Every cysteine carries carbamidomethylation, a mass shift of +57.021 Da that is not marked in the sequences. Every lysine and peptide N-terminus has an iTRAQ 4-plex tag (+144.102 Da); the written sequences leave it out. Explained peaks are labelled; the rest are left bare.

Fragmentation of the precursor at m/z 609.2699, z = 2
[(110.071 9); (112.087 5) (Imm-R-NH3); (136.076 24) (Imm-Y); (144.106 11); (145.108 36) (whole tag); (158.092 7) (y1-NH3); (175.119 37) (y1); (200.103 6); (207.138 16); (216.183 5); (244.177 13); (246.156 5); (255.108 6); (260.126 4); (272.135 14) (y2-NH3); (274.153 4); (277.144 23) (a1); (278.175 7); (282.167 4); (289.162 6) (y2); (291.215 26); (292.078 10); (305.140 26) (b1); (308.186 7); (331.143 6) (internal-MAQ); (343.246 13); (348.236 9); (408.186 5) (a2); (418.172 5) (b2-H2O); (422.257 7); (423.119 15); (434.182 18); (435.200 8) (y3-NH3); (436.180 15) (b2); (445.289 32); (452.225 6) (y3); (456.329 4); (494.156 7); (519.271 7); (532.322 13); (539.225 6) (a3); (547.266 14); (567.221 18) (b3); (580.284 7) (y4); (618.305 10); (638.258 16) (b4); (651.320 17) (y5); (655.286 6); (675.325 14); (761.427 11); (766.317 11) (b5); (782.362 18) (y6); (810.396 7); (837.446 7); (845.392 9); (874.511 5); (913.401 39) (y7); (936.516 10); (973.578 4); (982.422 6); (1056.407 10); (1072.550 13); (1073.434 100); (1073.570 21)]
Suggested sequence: CMMAQYNR (secure)
PTMs: only the fixed ones | Intensity explained: 41% | Cleavages seen: 7 of 7 | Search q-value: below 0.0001 | Measured neutral mass: 1216.525 Da | Order taken from the database: none

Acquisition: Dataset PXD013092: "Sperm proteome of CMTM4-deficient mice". The material is from Mus musculus. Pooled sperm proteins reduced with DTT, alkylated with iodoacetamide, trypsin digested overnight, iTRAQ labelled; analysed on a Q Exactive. Experimental condition: material: sperm; itraq mix: Cmtm4 knockout and wild type. The protease here was trypsin. The mass spectrometer was Q Exactive.